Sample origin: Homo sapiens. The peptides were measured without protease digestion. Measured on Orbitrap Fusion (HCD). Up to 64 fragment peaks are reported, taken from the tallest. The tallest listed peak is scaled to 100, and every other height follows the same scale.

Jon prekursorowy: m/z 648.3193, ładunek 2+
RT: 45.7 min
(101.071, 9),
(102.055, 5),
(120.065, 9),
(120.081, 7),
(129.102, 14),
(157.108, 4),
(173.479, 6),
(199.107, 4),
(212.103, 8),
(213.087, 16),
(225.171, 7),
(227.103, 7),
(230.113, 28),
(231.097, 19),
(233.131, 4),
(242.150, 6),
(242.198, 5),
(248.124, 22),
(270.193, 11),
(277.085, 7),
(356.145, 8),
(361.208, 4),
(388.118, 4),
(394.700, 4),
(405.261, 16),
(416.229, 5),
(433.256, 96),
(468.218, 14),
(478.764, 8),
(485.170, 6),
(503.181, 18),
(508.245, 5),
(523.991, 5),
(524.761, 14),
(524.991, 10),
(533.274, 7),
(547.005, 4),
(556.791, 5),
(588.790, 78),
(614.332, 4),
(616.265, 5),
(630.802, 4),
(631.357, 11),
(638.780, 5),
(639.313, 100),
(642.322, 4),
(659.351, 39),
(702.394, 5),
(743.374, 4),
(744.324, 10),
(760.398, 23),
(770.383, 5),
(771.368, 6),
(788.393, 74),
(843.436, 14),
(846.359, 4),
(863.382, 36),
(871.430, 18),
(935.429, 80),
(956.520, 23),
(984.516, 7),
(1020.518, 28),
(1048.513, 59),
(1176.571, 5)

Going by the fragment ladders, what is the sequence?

Precursor: m/z 648.3193; charge: 2+; neutral mass: 1294.624 Da.

y ions read from the C-terminal end; the starting point is water plus a proton (19.018):
y1 120.065: +101.047 = T
y2 248.124: +128.059 = Q
y3 361.208: +113.084 = L/I
y4 508.245: +147.037 = M(+15.99)
y(n) 863.382: +355.137 = a gap, left open
MH+ minus the last y ion: 432.25 = a gap, left open

b-ion series, N-terminus onward, starting at 1.007 (a proton):
b2 270.193: +269.186 = a gap consistent with L/I + R
b3 433.256: +163.063 = Y
b5 659.351: +226.095 = a gap consistent with E + P
b6 788.393: +129.042 = E
b7 935.429: +147.036 = M(+15.99)
b8 1048.513: +113.084 = L/I
b9 1176.571: +128.058 = Q
How far from the last b ion to MH+ minus water? 101.05 = T

From these steps alone: <269.186>Y<226.095>EM[Oxidation]LQT. Mass does not tell L from I, so L stands for either.

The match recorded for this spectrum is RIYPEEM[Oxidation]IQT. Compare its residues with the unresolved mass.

269.186: RI, 269.185 by calculation
226.095: PE, 226.095 by calculation
Calculated mass 1294.623 Da; observed 1294.624 Da.

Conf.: 99%
Explained peaks: 639.31 -> prec-H2O++, 433.26 -> b3+, 935.43 -> b7+, 588.79 -> b9++, 788.39 -> b6+, 1048.51 -> b8+, 659.35 -> b5+, 863.38 -> y7+, 1020.52 -> a8+, 230.11 -> y2-H2O+, 760.40 -> a6+, 248.12 -> y2+, 231.10 -> y2-NH3+, 503.18 -> int PEEM[Oxidation], 871.43 -> b7-CH4SO+, 405.26 -> a3+, 524.76 -> b8++, 468.22 -> b7++, 631.36 -> a5+, 270.19 -> b2+, 744.32 -> int PEEM[Oxidation]IQ, 120.07 -> y1+, 101.07 -> imm(Q), 356.15 -> int PEE, 984.52 -> b8-CH4SO+, 277.09 -> int EM[Oxidation], 227.10 -> int PE, 242.15 -> int IQ, 771.37 -> b6-NH3+, 1176.57 -> b9+, 102.06 -> y1-H2O+, 616.27 -> int PEEM[Oxidation]I, 416.23 -> b3-NH3+, 242.20 -> a2+, 508.25 -> y4+, 770.38 -> b6-H2O+, 394.70 -> b6++, 361.21 -> y3+, 199.11 -> int PE-CO, 642.32 -> b5-NH3+, 846.36 -> y7-NH3+